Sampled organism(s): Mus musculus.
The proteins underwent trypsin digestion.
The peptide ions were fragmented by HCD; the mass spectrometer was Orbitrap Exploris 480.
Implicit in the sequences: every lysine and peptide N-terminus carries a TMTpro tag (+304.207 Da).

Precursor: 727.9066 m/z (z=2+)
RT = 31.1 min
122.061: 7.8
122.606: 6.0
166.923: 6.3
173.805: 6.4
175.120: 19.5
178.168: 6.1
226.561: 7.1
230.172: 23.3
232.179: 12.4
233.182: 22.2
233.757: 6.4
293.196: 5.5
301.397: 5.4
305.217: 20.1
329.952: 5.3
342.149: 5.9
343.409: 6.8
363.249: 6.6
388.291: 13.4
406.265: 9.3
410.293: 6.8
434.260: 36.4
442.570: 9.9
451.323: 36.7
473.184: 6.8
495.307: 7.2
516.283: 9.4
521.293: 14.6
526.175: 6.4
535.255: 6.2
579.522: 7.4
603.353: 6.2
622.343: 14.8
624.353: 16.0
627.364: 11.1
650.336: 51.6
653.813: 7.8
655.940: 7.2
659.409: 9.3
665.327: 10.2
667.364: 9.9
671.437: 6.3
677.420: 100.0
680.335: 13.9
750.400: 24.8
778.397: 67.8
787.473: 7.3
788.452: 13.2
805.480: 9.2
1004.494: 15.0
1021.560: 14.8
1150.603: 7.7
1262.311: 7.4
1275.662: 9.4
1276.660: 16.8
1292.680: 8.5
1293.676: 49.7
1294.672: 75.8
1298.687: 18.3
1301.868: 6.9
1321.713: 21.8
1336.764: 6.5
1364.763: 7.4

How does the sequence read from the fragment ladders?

The precursor's neutral mass is 1453.799 Da, given m/z 727.9066 and charge 2+.

y ions read from the C-terminal end; the starting point is water plus a proton (19.018):
y1 451.323: +432.305 = K(+304.21)
y3 677.420: +226.097 = a gap consistent with E + P
y4 805.480: +128.060 = Q
y6 1021.560: +216.080 = a gap consistent with C + L/I, or D + T, or E + S
Interval from the last y ion to the full peptide (MH+): 433.25 = E with the terminal +304.21

b series, read from the N-terminus, beginning at a proton (1.007):
b1 434.260: +433.253 = E with the terminal +304.21
b2 521.293: +87.033 = S
b3 650.336: +129.043 = E
b4 778.397: +128.061 = Q
b6 1004.494: +226.097 = a gap consistent with E + P
From the final b ion to the full peptide (MH+, water subtracted): 432.30 = K(+304.21)

Partial sequence: ESEQ[226.097 Da]K.

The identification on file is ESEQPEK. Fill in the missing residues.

Gap 226.097 -> PE (226.095)
Whole peptide: calculated 1453.791 Da, measured 1453.799.

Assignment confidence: 95%
Annotation:
y1 451.32
y3 677.42
y4 805.48
y6 1021.56
b1 434.26
b2 521.29
b3 650.34
b4 778.40
b6 1004.49
y3-18 659.41
y4-18 787.47
y4-17 788.45
a1 406.27
a3 622.34
a4 750.40
cleaved tag 305.22